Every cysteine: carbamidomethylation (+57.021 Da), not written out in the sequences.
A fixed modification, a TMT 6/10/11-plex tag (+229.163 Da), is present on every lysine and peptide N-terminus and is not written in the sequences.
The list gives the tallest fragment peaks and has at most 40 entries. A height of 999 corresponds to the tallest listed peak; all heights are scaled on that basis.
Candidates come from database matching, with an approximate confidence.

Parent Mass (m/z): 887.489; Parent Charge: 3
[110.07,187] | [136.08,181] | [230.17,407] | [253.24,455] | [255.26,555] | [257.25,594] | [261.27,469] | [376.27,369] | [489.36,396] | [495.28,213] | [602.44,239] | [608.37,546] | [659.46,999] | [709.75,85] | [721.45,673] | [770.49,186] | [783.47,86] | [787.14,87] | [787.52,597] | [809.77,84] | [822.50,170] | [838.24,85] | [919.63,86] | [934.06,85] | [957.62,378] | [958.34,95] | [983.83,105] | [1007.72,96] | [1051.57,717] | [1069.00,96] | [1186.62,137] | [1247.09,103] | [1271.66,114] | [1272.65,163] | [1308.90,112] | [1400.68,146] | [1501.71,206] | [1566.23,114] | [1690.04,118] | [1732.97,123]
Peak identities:
ion	m/z
y1	376.27
y2	489.36
y3	602.44
y4	659.46
y5	787.52
y7	957.62
b2	495.28
b3	608.37
b4	721.45
b5	822.50
b8	1051.57
b10	1271.66
b11	1400.68
b12	1501.71
y5-NH3	770.49
H immonium	110.07
Y immonium	136.08
tag ion	230.17
Likeliest peptide: QHLLTGGDYGETMAAVQGLLK (0.99)
Modifications: only the fixed ones; Molecular formula: C112[13C]8H196N28[15N]2O35S; Calculated monoisotopic mass: 2659.4409 Da; Intensity explained: 63%; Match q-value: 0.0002; From protein: Spectrin alpha (MGAL_10B045158, A0A8B6D810); Position in protein: 1847-1867; Neutral mass: 2659.445 Da

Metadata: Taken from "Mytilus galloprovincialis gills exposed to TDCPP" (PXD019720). Taxonomy: Mytilus galloprovincialis. The sample: run type: fraction series; material: gills; mixed conditions: control, solvent control (acetone) and TDCPP 10 µg/L at 7 and 28 days; extract: high pH reversed-phase peptide fraction; fraction: fraction 7. Protease used: trypsin. Data acquired on LTQ Orbitrap Elite.